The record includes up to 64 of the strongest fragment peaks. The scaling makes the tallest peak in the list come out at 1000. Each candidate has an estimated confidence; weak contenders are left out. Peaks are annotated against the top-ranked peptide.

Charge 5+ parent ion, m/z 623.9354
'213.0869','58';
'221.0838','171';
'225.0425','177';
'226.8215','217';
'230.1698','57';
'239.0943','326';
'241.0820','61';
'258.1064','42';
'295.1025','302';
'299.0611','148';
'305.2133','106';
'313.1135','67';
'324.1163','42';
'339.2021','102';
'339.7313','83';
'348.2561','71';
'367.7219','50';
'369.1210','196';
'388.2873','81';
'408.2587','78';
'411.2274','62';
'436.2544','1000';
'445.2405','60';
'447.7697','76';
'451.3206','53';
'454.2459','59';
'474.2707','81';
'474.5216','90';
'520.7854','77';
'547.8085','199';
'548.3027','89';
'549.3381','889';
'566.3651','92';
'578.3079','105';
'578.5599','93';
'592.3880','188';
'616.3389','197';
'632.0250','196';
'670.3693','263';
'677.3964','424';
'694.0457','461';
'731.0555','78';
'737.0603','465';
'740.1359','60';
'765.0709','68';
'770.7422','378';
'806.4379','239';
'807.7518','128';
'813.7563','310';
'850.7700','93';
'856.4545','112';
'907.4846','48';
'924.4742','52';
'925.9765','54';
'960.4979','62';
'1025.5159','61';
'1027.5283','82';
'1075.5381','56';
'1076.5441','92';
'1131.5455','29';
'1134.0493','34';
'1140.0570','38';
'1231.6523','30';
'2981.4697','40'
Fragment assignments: {"339.7313": "y(3)++", "226.8215": "y(3)+++", "447.7697": "y(5)++", "547.8085": "y(7)++", "616.3389": "y(8)++", "411.2274": "y(8)+++", "454.2459": "y(9)+++", "632.0250": "y(11)+++", "670.3693": "y(12)+++", "694.0457": "y(13)+++", "737.0603": "y(14)+++", "770.7422": "y(15)+++", "813.7563": "y(16)+++", "436.2544": "b(1)", "549.3381": "b(2)", "677.3964": "b(3)", "806.4379": "b(4)", "907.4846": "b(5)", "408.2587": "a(1)", "258.1064": "int. QE", "305.2133": "cleaved tag"}
Candidate peptides:
1. [TMTpro]-MIQETEADTK[TMTpro]EHAESEAK[TMTpro]R - confident, 99%
Modifications: a TMTpro tag on the N-terminus, a TMTpro tag on K10 and a TMTpro tag on K18
Elemental formula: C113[13C]21H222N30[15N]6O45S
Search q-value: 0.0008
Organism: Bdellovibrio bacteriovorus
Order taken from the database: T9-K10, A13-E14, S15-E16, A17-R19

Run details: Sample source (organism): Bdellovibrio bacteriovorus HD100. Sample conditions: strain: HD100 and K-12 MG1655; material: cell pellet; genotype: wild type; medium: Ca/HEPES buffer. Protease used: trypsin. Tandem mass spectra were obtained on Orbitrap Fusion Lumos.